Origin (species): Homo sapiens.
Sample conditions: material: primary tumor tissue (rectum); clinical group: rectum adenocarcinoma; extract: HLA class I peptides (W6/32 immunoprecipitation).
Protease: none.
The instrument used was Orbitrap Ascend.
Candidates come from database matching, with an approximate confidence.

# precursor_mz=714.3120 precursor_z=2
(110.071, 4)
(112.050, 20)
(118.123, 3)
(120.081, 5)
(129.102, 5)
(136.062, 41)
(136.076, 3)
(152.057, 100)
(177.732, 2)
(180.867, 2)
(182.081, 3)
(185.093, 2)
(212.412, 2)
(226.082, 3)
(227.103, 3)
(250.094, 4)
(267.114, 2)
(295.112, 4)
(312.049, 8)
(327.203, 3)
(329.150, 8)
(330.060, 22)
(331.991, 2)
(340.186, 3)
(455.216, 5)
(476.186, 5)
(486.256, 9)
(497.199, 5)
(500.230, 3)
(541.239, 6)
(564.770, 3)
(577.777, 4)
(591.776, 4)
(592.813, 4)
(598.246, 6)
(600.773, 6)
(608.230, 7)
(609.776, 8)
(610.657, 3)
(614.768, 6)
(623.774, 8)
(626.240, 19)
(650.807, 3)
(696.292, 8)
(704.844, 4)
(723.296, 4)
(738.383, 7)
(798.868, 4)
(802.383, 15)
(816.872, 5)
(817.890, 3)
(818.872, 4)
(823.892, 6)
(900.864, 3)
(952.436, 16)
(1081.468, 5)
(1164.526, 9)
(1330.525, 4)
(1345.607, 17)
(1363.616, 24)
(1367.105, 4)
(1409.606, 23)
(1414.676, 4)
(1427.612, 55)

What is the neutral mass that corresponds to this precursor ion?
By the relation M = (m/z − 1.00728) × 2, M is 1426.609 Da.

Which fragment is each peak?
y(1) +Y: 182.081
y(2) +F: 329.150
y(3) +M[+15.9949]: 476.186
y(6) +PTK: 802.383
b(4): 497.199
b(5) +E: 626.240
b(6) +P: 723.296
b(8) +TK: 952.436
b(10)(2+) +M[+15.9949]F: 623.774
y(6)-CH4SO: 738.383
b(5)-H2O: 608.230
b(9)-H2O: 1081.468
b(9)-H2O(2+): 541.239
b(10)-H2O(2+): 614.768
a(5): 598.246
prec: 1427.612
H immonium: 110.071
F immonium: 120.081
Y immonium: 136.076

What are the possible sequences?
#1 ETEHEPTKM[+15.9949]FY (prob. 99%)

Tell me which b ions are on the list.
b4, b5, b6, b8 and b10.